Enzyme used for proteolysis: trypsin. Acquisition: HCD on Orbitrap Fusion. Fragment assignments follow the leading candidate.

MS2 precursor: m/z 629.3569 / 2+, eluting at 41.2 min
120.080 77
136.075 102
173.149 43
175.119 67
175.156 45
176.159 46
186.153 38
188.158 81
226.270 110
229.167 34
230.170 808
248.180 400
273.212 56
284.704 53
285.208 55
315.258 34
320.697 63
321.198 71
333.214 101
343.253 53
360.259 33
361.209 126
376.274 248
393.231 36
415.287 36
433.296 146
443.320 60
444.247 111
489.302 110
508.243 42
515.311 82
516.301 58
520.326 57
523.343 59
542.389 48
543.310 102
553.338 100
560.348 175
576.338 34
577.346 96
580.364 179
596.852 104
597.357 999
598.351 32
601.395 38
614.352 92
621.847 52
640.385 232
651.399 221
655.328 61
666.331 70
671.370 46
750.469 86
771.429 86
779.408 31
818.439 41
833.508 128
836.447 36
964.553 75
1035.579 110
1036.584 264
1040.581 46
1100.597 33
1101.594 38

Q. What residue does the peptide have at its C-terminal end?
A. Lysine, written K.

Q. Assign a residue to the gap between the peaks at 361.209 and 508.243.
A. With a residue mass of 147.035, methionine (M) with oxidation matches the gap of 147.034.

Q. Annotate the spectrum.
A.
* 120.08 = imm F
* 230.17 = whole tag
* 333.21 = a1
* 361.21 = b1
* 376.27 = y1
* 444.25 = b2-CH4SO
* 508.24 = b2
* 523.34 = y2
* 543.31 = b3-CH4SO
* 580.36 = y3
* 597.36 = parent-CH4SO²⁺
* 614.35 = b4-CH4SO
* 651.40 = y4
* 671.37 = b5-CH4SO
* 750.47 = y5
* 818.44 = b6-CH4SO
* 833.51 = y6-CH4SO

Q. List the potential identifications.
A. {"[TMT6plex]-MM[Oxidation]VAGFK[TMT6plex]": 0.98}

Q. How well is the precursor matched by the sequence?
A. Theory gives m/z 629.3586; the error is then -2.7 ppm.

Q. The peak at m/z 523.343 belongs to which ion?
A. The peak at m/z 523.343 is the ion y2, which here means the last 2 residues (FK), charge 1+.

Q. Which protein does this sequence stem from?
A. Heterogeneous nuclear ribonucleoprotein U (HNRNPU, Q00839), residues 537 to 543.